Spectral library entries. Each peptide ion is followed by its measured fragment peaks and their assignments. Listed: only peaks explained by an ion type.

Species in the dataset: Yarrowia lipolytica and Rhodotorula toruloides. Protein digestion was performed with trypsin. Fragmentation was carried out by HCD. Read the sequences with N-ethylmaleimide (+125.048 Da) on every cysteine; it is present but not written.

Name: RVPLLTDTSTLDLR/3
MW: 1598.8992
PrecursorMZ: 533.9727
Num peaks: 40
120.080 5 b2-NH3++
171.076 9 TS-H2O internal
175.118 8 y1
187.143 6 LT-CO internal
189.087 12 TS internal
215.138 4 LT internal
217.081 17 TD internal
228.180 4 a2
256.176 14 b2
288.203 65 y2
290.202 8 b5++
331.721 14 b6-H2O++
340.726 15 b6++
389.234 12 b7-H2O++
403.229 24 y3
438.320 10 a4
439.758 12 b8-H2O++
448.764 10 b8++
451.733 7 y8-H2O++
466.313 92 b4
483.273 10 b9-H2O++
502.256 6 y9-H2O++
516.312 30 y4
527.970 16 precursor-H2O+++
551.402 14 a5
579.397 100 b5
617.361 50 y5
662.433 7 b6-H2O
680.445 24 b6
704.392 62 y6
795.470 50 b7
805.439 35 y7
878.506 7 b8-H2O
896.513 9 b8
902.452 8 y8-H2O
920.466 32 y8
965.539 13 b9-H2O
1003.498 11 y9-H2O
1021.514 21 y9
1066.590 5 b10-H2O
Confidence: very high

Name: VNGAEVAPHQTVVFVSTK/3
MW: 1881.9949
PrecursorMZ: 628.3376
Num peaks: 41
110.070 3 imm. H
129.101 4 y1-H2O
147.112 6 y1
169.096 12 AP internal
172.070 5 NG internal
186.123 6 a2
197.091 14 b2-NH3
214.117 24 b2
235.118 9 PH internal
243.107 5 NGA internal
248.159 6 y2
253.129 3 b3-H2O
258.107 6 GAE internal
271.139 12 b3
325.149 8 b4-NH3
335.192 18 y3
357.176 4 GAEV internal
372.152 6 NGAE internal
434.261 5 y4
454.193 8 b5-NH3
471.219 4 b5
573.319 38 y10++
581.328 11 y5
612.842 7 y11-H2O++
621.845 78 y11++
657.364 36 y12++
680.397 11 y6
706.898 39 y13++
762.413 24 y14-H2O++
771.419 55 y14++
779.464 6 y7
806.935 19 y15++
826.439 4 y16-H2O++
835.448 100 y16++
880.510 19 y8
883.957 17 y17-NH3++
892.469 50 y17++
1008.569 17 y9
1145.630 10 y10
1242.682 45 y11
1313.719 12 y12
Confidence: very high

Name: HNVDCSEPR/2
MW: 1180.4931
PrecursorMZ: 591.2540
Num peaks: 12
110.071 83 imm. H
175.119 16 y1
252.110 52 b2
272.173 54 y2
333.170 17 b3-H2O
351.179 10 b3
582.744 21 precursor-NH3++
716.305 26 y5
831.335 30 y6
910.341 17 b7
930.405 54 y7
1044.444 100 y8
Confidence: very high

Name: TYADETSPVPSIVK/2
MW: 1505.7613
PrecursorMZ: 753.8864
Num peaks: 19
129.101 4 y1-H2O
136.075 12 imm. Y
147.112 10 y1
237.122 100 a2
246.181 8 y2
265.117 50 b2
316.115 7 ADE internal
336.154 9 b3
397.247 8 VPSI internal
451.185 7 b4
543.349 61 y5
694.351 19 y13-H2O++
739.470 52 y7
744.885 10 precursor-H2O++
826.500 34 y8
927.550 40 y9
1056.587 21 y10
1171.620 48 y11
1242.655 72 y12
Confidence: very high